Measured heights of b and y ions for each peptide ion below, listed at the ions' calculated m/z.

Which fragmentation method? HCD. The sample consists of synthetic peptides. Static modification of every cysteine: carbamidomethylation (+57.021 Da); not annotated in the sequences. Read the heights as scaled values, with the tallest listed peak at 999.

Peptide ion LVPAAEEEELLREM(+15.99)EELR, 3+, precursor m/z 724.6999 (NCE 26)
175.119	42	y1
213.160	152	b2
288.203	10	y2
310.213	10	b3
602.821	12	y9^2
667.343	19	y10^2
731.864	47	y11^2
796.385	78	y12^2
860.907	114	y13^2
896.425	274	y14^2
931.944	194	y15^2
968.457	19	b9
980.470	999	y16^2

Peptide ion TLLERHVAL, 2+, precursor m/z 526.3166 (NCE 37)
132.102	114	y1
203.139	122	y2
215.139	321	b2
298.187	8	y5^2
328.223	21	b3
375.716	265	b6^2
419.251	37	y7^2
425.251	85	b7^2
439.266	43	y4
457.266	11	b4
460.769	43	b8^2
475.793	24	y8^2
595.367	149	y5
613.367	337	b5
724.410	478	y6
750.426	647	b6
837.494	999	y7
849.494	44	b7
920.531	19	b8
950.578	72	y8

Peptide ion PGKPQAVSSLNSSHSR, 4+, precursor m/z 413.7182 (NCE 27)
155.081	136	b2
175.119	302	y1
200.109	366	y3^2
243.625	171	y4^2
262.151	338	y2
283.176	187	b3
287.141	412	y5^2
290.166	195	b6^2
339.700	281	b7^2
344.162	235	y6^2
399.210	952	y3
400.704	386	y7^2
426.732	419	b9^2
444.220	324	y8^2
457.232	360	y13^3
483.274	201	b10^2
486.242	599	y4
487.736	986	y9^2
518.938	461	y15^3
537.270	415	y10^2
572.789	220	y11^2
573.274	999	y5
579.325	232	b6
685.345	537	y13^2
687.317	808	y6

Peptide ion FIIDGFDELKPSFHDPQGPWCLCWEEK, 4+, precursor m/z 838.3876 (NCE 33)
147.113	285	y1
261.160	999	b2
276.155	229	y2
374.244	67	b3
405.198	177	y3
591.277	177	y4
654.281	136	y9^2
682.792	62	y10^2
751.308	369	y5
795.347	470	y12^2
864.392	259	y6
954.760	74	y23^3
993.102	86	y24^3
1024.423	196	y7
1030.797	212	y25^3
1086.967	267	y17^2
1307.555	188	y9
1364.576	264	y10
1589.688	297	y12

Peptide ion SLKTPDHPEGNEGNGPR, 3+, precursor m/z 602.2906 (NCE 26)
201.123	137	b2
329.218	53	b3
390.206	120	b7^2
430.266	140	b4
500.258	59	y5
503.254	78	b9^2
513.734	958	y10^2
531.764	11	b10^2
582.263	142	y11^2
588.786	13	b11^2
629.300	19	y6
639.777	34	y12^2
642.346	48	b6
653.307	45	b12^2
688.303	668	y13^2
738.827	999	y14^2
738.839	999	b14^2
779.405	355	b7
800.365	149	y8
802.874	740	y15^2
929.407	61	y9
1026.460	212	y10
1163.519	14	y11